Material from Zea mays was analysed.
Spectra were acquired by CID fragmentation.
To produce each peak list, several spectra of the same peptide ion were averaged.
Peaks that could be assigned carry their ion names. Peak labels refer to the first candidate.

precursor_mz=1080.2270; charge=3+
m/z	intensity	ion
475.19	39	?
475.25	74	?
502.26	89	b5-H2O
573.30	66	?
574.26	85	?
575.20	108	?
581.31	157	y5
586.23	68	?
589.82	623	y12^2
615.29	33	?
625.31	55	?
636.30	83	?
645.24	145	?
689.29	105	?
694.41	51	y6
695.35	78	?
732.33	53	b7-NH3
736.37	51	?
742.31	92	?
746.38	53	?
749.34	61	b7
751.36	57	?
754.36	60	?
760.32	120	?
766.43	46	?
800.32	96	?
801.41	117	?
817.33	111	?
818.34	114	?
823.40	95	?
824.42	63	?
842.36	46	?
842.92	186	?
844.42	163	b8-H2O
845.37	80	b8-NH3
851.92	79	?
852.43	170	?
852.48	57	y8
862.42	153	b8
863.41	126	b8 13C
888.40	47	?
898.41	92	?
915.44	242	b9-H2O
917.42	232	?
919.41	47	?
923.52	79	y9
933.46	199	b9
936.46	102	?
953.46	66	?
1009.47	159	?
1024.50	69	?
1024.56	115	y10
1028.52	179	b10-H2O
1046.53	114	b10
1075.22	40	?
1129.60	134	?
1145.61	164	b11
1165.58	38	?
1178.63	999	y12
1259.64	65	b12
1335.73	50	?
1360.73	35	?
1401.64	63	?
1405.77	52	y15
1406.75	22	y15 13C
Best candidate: SFATIDNLALVNVEGTGMAGVPGTASAIFSTVK [0.90]
Elemental formula: C143H232N36O47S; Calculated monoisotopic mass: 3237.6591 Da